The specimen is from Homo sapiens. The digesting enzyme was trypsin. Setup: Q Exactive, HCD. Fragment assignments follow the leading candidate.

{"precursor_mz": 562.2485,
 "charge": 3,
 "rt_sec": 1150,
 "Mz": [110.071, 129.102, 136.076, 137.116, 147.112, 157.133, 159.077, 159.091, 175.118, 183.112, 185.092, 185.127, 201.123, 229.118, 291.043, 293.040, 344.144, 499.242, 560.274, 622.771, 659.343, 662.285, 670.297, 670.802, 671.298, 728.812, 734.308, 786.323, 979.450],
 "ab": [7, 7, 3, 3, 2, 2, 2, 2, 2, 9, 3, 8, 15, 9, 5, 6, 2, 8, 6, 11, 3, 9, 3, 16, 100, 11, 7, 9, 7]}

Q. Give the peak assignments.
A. imm. Y = 136.076 | int. PS = 185.092 | y1 = 185.127 | a2 = 201.123 | b2 = 229.118 | b3 = 344.144 | y7++ = 499.242 | y9++ = 622.771 | y10++ = 671.298 | y11++ = 728.812 | y5 = 734.308 | y12++ = 786.323

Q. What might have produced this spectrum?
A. LDDPSC(cam)PR(+10)PEC(cam)YR(+10)
P(correct): 99%

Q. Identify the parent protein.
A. Eukaryotic translation initiation factor 2 subunit 3B (EIF2S3B, Q2VIR3), residues 91 to 103 (not unique: other genes encoding it, 1).